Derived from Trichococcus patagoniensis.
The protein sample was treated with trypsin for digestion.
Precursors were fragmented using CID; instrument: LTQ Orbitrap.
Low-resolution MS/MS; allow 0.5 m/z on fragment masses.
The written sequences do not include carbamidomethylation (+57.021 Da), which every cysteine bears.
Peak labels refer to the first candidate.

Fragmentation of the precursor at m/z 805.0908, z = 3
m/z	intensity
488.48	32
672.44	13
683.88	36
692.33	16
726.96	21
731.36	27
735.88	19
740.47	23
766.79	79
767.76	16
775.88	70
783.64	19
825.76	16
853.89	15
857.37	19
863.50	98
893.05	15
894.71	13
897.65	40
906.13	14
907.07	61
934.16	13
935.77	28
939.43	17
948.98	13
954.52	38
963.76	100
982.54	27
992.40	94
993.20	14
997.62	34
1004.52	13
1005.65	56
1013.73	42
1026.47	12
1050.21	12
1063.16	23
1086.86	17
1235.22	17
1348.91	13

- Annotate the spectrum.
  963.76: b17++
863.50: y7
992.40: y16++
775.88: b14++
907.07: b16++
954.52: b17-H2O++ or a9
683.88: b12++
488.48: y4
935.77: y15++
731.36: b13-H2O++
982.54: b9
740.47: b13++
857.37: b15++
853.89: y14++

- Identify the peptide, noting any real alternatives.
  ADGSVNYQM(+15.99)IDRLAYVLTVLR
Confidence: 0.99
Not ruled out: none found